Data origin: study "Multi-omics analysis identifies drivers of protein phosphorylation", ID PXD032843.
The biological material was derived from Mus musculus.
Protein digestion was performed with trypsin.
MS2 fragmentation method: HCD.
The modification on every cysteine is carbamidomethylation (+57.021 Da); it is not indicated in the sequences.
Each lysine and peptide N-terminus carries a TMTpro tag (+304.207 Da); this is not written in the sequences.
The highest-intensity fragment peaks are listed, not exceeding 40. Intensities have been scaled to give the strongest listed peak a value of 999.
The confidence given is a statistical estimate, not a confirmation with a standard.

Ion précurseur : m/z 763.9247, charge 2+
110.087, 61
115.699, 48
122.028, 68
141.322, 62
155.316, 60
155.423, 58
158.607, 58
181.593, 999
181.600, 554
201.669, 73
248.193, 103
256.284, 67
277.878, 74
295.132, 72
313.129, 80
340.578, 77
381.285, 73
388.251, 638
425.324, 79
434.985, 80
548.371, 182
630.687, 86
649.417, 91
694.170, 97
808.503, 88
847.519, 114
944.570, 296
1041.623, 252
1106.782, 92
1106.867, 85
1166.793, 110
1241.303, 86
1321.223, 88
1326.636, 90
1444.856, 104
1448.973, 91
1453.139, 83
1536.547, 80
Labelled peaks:
  548.371 y2
  649.417 y3
  847.519 y5
  944.570 y6
  1041.623 y7
Putative peptide: T[Phospho]PPPTTPK 0.99
Modified residues: phosphorylation on T1
Formula: C54[13C]14H114N11[15N]4O21P
Calculated monoisotopic mass: 1525.8402 Da
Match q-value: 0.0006
From protein: Synaptopodin 2-like protein (Synpo2l, Q8BWB1)
Taxon: Mus musculus
Order taken from the database: P4-T5, P7-K8